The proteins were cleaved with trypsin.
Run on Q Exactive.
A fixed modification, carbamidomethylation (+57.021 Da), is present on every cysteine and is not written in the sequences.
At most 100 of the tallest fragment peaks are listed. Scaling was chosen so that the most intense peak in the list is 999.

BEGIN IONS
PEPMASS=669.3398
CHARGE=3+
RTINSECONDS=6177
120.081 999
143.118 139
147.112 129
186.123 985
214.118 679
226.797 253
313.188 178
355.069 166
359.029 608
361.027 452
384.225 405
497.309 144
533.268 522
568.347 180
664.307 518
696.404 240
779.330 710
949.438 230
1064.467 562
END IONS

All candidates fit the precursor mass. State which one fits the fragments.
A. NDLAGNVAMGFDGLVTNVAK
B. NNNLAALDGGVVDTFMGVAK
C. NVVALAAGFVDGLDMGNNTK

Candidate C. The b and y ion matches total 1 for A, 1 for B and 12 for C.

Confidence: 99%
Labelled peaks: 120.081: Imm-F, 147.112: y1, 186.123: a2, 214.118: b2, 313.188: b3, 384.225: b4, 497.309: b5, 533.268: y5, 568.347: b6, 664.307: y6, 696.404: b8, 779.330: y7, 949.438: y9, 1064.467: y10